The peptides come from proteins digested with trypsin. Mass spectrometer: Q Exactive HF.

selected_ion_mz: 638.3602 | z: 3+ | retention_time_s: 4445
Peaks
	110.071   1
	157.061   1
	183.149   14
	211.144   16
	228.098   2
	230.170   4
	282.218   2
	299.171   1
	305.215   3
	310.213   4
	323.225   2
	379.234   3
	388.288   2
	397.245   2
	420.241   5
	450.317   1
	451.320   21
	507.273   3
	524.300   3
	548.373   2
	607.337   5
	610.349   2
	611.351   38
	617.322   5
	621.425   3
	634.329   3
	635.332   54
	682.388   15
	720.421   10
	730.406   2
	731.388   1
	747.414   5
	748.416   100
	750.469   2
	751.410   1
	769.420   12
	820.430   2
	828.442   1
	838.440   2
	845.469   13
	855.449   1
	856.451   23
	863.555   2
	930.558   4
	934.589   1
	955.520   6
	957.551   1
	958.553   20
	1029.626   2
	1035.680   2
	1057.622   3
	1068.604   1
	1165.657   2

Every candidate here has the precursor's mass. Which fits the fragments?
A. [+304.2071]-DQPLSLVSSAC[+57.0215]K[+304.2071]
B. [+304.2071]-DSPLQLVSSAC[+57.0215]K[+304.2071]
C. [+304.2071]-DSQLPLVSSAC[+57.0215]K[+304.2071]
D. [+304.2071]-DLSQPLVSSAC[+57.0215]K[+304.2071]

C, [+304.2071]-DSQLPLVSSAC[+57.0215]K[+304.2071].

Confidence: near certain
Peak annotations: 451.320 -> y1; 611.351 -> y2; 682.388 -> y3; 769.420 -> y4; 856.451 -> y5; 955.520 -> y6; 1068.604 -> y7; 1165.657 -> y8; 747.414 -> y11++; 420.241 -> b1; 507.273 -> b2; 635.332 -> b3; 748.416 -> b4; 845.469 -> b5; 958.553 -> b6; 1057.622 -> b7; 751.410 -> y4-H2O; 838.440 -> y5-H2O; 617.322 -> b3-H2O; 730.406 -> b4-H2O; 731.388 -> b4-NH3; 828.442 -> b5-NH3; 607.337 -> a3; 720.421 -> a4; 930.558 -> a6; 1029.626 -> a7; 183.149 -> LP-CO internal; 211.144 -> LP internal; 310.213 -> PLV internal; 397.245 -> PLVS internal; 305.215 -> tag ion